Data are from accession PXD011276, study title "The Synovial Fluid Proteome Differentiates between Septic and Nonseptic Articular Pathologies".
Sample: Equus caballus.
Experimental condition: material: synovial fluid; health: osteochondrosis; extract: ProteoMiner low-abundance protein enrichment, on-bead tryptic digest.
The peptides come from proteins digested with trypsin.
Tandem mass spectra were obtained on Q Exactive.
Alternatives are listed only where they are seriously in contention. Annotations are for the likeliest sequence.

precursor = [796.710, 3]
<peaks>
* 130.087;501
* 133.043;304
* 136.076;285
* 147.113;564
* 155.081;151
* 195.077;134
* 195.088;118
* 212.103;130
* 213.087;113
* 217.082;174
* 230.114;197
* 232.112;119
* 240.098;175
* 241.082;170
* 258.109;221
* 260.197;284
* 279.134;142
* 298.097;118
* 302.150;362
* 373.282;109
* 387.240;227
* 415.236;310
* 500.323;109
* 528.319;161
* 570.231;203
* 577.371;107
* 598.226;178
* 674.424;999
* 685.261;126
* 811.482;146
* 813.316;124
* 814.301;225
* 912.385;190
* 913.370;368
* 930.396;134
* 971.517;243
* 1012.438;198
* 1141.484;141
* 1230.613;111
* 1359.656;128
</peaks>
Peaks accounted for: y1 = 147.11 | y2 = 260.20 | y3 = 373.28 | y5 = 577.37 | y6 = 674.42 | y7 = 811.48 | y8 = 971.52 | y10 = 1230.61 | y11 = 1359.66 | b2 = 258.11 | b8 = 930.40 | y1-NH3 = 130.09 | b2-H2O = 240.10 | b2-NH3 = 241.08 | b5-NH3 = 598.23 | b6-NH3 = 685.26 | b7-H2O = 813.32 | b7-NH3 = 814.30 | b8-H2O = 912.39 | b8-NH3 = 913.37 | b9-NH3 = 1012.44 | b10-NH3 = 1141.48 | a2 = 230.11 | internal-PG = 155.08 | internal-GH = 195.09 | internal-SE = 217.08 | internal-C(+57.02)H = 298.10 | internal-PGF = 302.15 | internal-PGFL = 415.24 | internal-PGFLL = 528.32 | imm. C(cam) = 133.04 | imm. Y = 136.08
Sequence: QEYGHSEVVEC(+57.02)VC(+57.02)HPGFLLK [very strong]
Chemical formula: C105H158N28O32S2
Monoisotopic mass: 2387.1038 Da
Explained intensity: 87%
Bonds covered: 11 of 19
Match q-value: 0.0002
Precursor neutral mass: 2387.108 Da
Residues the ladder does not order: Q1-E2, Y3-V8, C11-V12, G16-F17